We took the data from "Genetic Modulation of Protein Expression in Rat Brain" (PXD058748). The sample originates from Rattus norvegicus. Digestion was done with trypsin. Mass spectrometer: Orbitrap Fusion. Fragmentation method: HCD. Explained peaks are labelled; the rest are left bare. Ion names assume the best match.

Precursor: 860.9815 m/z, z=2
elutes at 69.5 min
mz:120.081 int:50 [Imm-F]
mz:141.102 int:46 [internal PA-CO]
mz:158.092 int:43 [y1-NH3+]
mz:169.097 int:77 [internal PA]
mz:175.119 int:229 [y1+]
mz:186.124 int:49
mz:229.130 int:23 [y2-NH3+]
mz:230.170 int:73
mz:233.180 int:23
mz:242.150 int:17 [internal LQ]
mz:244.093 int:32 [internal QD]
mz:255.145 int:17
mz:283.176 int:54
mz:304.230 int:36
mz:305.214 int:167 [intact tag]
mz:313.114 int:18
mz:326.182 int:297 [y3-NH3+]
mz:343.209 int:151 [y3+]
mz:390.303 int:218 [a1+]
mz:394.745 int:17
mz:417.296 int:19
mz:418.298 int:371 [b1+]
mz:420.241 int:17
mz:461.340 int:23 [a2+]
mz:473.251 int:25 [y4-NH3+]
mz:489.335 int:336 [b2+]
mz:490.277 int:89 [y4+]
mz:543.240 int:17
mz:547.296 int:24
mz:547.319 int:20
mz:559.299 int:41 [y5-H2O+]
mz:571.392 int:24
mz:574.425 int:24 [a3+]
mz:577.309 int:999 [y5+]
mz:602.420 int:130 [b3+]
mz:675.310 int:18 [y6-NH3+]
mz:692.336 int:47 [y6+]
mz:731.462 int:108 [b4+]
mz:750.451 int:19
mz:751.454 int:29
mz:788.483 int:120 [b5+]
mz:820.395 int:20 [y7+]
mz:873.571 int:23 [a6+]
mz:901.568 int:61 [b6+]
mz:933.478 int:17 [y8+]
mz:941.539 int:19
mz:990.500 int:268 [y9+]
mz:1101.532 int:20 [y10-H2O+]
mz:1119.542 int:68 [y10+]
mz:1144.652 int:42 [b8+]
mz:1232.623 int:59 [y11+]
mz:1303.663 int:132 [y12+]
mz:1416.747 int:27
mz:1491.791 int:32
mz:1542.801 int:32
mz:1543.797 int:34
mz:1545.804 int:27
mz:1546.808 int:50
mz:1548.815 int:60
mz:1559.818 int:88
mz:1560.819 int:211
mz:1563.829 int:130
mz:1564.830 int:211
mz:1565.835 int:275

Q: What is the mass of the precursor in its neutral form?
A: A neutral mass of 1719.948 Da follows from (m/z − 1.00728) × 2.

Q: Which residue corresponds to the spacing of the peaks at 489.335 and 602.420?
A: The residue mass of leucine or isoleucine (L/I) is 113.084, which matches the gap of 113.085.

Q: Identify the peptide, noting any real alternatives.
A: [+304.2071]-LAIEGLQDSFPAR
Estimated confidence: 0.99
Other possibilities: -

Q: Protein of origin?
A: Clavesin-1 (Clvs1, A6JFQ6), residues 204 to 216; the same sequence is also encoded elsewhere (other genes: 1).

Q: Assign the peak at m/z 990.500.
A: The ion observed at m/z 990.500 is y9+. It represents the last 9 residues (GLQDSFPAR), charge 1+.

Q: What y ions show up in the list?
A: y1, y3, y4, y5, y6, y7, y8, y9, y10, y11 and y12.